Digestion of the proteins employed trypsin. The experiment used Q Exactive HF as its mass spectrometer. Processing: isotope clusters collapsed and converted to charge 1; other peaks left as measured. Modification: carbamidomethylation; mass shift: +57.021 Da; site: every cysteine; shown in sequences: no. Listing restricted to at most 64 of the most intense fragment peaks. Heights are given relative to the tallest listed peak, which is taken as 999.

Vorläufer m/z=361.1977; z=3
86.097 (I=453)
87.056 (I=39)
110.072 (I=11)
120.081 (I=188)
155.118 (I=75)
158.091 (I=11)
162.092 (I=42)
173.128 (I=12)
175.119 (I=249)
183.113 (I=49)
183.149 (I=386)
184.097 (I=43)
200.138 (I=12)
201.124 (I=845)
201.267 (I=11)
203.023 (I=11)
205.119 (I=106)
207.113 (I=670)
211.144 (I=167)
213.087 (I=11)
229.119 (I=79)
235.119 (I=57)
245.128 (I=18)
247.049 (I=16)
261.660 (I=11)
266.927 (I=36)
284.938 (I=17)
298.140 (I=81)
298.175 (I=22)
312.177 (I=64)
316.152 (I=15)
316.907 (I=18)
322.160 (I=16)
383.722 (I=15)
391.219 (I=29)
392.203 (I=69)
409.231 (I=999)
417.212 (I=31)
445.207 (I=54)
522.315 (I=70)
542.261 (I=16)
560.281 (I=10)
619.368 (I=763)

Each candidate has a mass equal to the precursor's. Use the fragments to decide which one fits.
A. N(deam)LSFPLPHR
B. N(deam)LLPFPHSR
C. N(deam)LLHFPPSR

The answer is A.

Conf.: 99%
Marked peaks: y(3) 409.231, a(2) 201.124, y(5) 619.368, imm L/I 86.097, int(PL-CO) 183.149, y(1) 175.119, imm F 120.081, int(PL) 211.144, y(3)²⁺ 205.119, b(3)-H2O 298.140, b(2) 229.119, y(4) 522.315, y(3)-NH3 392.203, y(2) 312.177, int(PH) 235.119, b(4)-H2O 445.207, y(3)-H2O 391.219, int(FP) 245.128, b(5)-H2O 542.261, y(6)²⁺ 383.722, b(3) 316.152, y(1)-NH3 158.091, imm H 110.072, y(4)²⁺ 261.660